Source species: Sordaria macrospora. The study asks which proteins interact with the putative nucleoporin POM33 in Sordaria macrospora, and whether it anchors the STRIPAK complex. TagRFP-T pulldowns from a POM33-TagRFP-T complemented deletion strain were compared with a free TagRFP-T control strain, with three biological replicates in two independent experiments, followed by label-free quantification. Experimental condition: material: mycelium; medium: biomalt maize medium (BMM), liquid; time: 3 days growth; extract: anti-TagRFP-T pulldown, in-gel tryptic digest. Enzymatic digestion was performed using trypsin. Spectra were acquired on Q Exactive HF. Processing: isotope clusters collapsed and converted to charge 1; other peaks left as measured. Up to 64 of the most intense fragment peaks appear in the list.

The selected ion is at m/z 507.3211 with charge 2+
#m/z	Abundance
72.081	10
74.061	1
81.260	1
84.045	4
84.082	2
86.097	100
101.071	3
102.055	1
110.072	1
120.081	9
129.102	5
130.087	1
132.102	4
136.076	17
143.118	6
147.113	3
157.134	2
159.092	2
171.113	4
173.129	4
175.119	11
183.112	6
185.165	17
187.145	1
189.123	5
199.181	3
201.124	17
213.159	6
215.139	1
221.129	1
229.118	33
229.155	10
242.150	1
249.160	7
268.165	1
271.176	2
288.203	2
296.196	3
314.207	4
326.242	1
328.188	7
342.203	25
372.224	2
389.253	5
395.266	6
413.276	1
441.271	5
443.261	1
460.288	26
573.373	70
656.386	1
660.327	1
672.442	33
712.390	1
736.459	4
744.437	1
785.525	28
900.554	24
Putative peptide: IDLVLATIR (secure)
Molecular formula: C46H84N12O13
Explained intensity: 78%
Bonds covered: 8 of 8
Protein match: PCI domain-containing protein (SMACR_06143, A0A8S8ZEF2)
Position in protein: 176-184
Organism: Sordaria macrospora
Observed mass: 1012.628 Da
Identified fragments: 72.081 -> V immonium; 74.061 -> T immonium; 86.097 -> L/I immonium; 175.119 -> y1; 185.165 -> LV-CO internal; 187.145 -> TI-CO internal; 201.124 -> a2; 213.159 -> LV internal; 215.139 -> TI internal; 229.118 -> b2; 271.176 -> y2-NH3; 288.203 -> y2; 314.207 -> a3; 326.242 -> LVL internal; 328.188 -> DLV internal; 342.203 -> b3; 372.224 -> y3-NH3; 389.253 -> y3; 413.276 -> a4; 441.271 -> b4; 443.261 -> y4-NH3; 460.288 -> y4; 573.373 -> y5; 672.442 -> y6; 785.525 -> y7; 900.554 -> y8